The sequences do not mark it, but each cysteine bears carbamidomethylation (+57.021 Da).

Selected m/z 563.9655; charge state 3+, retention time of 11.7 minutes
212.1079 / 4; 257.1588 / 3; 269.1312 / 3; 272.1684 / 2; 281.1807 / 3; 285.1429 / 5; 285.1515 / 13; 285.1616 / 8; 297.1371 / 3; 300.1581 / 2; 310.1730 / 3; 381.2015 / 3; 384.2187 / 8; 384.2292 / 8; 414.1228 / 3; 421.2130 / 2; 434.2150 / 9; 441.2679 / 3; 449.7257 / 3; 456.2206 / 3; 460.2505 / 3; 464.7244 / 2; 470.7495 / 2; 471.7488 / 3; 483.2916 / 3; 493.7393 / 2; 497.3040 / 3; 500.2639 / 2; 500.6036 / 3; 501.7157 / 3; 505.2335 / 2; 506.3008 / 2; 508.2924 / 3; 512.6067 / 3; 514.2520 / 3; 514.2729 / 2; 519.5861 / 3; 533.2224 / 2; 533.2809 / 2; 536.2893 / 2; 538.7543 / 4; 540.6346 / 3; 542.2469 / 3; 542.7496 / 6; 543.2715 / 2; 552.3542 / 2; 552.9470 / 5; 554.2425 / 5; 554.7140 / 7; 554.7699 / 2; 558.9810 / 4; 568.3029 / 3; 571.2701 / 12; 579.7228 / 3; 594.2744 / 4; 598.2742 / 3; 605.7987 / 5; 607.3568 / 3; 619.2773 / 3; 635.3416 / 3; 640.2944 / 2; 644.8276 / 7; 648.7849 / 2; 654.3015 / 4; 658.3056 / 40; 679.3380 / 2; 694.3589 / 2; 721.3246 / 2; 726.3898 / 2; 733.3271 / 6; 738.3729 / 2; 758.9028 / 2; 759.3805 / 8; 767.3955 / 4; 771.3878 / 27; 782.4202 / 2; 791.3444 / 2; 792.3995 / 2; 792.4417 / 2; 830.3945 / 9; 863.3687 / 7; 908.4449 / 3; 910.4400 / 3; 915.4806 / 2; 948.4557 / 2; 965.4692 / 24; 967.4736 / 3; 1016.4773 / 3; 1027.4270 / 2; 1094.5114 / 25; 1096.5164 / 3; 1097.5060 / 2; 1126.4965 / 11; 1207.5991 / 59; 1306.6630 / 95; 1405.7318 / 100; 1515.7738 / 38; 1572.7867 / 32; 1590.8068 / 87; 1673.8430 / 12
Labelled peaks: 434.2150: y3+, 571.2701: y4+, 658.3056: y5+, 771.3878: y6+, 908.4449: y7+, 965.4692: y8+, 1094.5114: y9+, 1207.5991: y10+, 1306.6630: y11+, 1405.7318: y12+, 767.3955: y13++, 1590.8068: y14+, 285.1515: b3+, 384.2187: b4+, 483.2916: b5+, 460.2505: b9++, 1515.7738: b14+, 554.2425: y4-NH3+, 640.2944: y5-H2O+, 538.7543: y9-H2O++, 644.8276: y11-H2O++, 694.3589: y12-H2O++, 1572.7867: y14-H2O+, 257.1588: a3+, 441.2679: int(VVLE)
Best hit: VGQVVLEGHISHCVR (almost certain, 99%)
PTMs: only the fixed ones; Formula: C72H120N24O21S; Monoisotopic mass: 1688.8781 Da; Mass error: -2.0 ppm; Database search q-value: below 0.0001; Protein: Metal-sensitive transcriptional repressor (Amuc_1838, B2UN44); Protein positions: 51-65; Order not shown by the fragments: C13-V14

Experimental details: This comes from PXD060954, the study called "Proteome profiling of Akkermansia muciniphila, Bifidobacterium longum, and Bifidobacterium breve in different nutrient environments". The specimen is from Akkermansia muciniphila ATCC BAA-835. The sample: strain: ATCC BAA-835; treatment: monoculture; medium: BHI base medium; material: cell pellet; time: 24 h. Peptides were generated by digestion with trypsin. Data were collected on timsTOF Pro.